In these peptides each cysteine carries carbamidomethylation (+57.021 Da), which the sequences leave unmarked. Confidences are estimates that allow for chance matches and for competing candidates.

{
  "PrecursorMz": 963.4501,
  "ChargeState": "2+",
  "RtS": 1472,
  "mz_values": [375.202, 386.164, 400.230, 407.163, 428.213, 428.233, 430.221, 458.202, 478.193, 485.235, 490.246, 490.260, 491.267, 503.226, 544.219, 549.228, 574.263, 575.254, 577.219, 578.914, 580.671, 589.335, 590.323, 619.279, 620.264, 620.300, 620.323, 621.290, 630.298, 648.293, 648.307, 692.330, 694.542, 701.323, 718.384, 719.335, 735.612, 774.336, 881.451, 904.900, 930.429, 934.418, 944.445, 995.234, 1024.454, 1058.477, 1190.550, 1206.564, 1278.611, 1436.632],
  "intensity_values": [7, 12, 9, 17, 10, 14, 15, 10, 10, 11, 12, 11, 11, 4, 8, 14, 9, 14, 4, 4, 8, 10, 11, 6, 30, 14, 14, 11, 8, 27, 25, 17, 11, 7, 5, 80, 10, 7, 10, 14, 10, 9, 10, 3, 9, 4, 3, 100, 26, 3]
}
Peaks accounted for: y11 at 1206.56, b8 at 719.34, b7 at 648.29, a7 at 620.30, y5 at 490.26, b6 at 485.24, b10 at 930.43, b5 at 428.21, y6 at 589.34, b8-H2O at 701.32
Best match: AAVDAGYAPNDYQVGQTGK selected as M+1
Certainty: toss-up, 50%
Not ruled out: AAVDAGYAPNDYQ(+0.98)VGQTGK - long shot, 35%
Protein: Electron transfer flavoprotein subunit alpha (CCNA_00763, A0A0H3C7R1)
Measured neutral mass: 1924.886 Da (M+1 peak)

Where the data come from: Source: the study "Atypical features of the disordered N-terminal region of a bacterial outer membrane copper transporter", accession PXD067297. In terms of species, the sample is from Caulobacter vibrioides NA1000. The enzyme used for digestion was trypsin. Data acquired on timsTOF Pro.